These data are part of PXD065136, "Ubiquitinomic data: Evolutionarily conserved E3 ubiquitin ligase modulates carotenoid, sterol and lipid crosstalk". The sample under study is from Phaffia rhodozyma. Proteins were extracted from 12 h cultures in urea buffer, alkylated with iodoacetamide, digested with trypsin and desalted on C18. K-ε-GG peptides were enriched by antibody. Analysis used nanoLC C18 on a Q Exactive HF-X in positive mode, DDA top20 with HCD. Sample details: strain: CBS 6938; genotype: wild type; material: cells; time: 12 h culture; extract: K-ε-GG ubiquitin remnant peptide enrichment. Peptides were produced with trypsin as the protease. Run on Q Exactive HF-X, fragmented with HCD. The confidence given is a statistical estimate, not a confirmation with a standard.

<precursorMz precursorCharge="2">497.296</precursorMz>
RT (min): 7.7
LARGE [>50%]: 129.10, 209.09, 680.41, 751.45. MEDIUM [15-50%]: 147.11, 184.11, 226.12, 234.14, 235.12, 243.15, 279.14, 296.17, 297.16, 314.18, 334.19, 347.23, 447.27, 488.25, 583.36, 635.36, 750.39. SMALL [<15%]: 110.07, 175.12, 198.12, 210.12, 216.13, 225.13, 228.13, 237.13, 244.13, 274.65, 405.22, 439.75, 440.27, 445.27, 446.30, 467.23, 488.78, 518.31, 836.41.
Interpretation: NKAPHVISK (confident, 99%)
Calculated mass: 992.5767 Da
Backbone bonds with an ion: 8 of 8
Source protein: 60s ribosomal protein l18 (A0A0F7SM17)
Residues: 218-226
Precursor neutral mass: 992.577 Da
Order not fixed by the main ion series: none
Labelled peaks: H immonium (110.07), y1-18 (129.10), y1 (147.11), y2-18 (216.13), b2-18 (225.13), b2-17 (226.12), y2 (234.14), internal PH (235.12), internal HV (237.13), b2 (243.15), b5^2 (274.65), b3-18 (296.17), b3-17 (297.16), b3 (314.18), internal PHV (334.19), y3 (347.23), internal APHV (405.22), y8^2 (440.27), y4 (446.30), internal PHVI (447.27), parent-17^2 (488.78), y5 (583.36), y6 (680.41), y7 (751.45)